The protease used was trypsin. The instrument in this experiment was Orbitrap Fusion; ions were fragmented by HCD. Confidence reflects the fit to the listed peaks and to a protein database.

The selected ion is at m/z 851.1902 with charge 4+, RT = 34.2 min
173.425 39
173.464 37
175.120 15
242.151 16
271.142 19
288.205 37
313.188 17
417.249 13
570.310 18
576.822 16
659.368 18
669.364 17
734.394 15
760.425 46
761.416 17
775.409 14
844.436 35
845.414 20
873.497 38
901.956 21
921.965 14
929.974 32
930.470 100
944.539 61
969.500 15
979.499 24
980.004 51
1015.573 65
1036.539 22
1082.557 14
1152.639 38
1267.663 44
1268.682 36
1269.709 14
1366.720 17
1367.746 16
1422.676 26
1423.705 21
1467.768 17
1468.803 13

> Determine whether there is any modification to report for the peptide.
Yes. Modification list: oxidation on M14 and deamidation on N18.

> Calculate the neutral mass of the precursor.
A neutral mass of 3400.732 Da follows from (m/z − 1.00728) × 4.

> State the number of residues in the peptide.
The peptide has 33 residues.

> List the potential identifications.
AALGAEGVGKDITM(ox)IVGN(deam)GYTVDHAAITLEELR (confidence 95%)

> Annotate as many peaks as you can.
175.120: y1
288.205: y2
417.249: y3
659.368: y5
760.425: y6
873.497: y7
944.539: y8
1015.573: y9
1152.639: y10
576.822: y10++
1267.663: y11
1366.720: y12
1467.768: y13
734.394: y13++
844.436: y15++
901.956: y16++
930.470: y17++
980.004: y18++
1036.539: y19++
313.188: b4
669.364: b8
969.500: b11
921.965: y17-NH3++
242.151: internal-ALG

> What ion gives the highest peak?
At m/z 930.470 the ion is y17++, which denotes the last 17 residues (GNGYTVDHAAITLEELR), charge 2+.

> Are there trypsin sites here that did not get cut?
The chain stayed uncut after K10, which makes 1.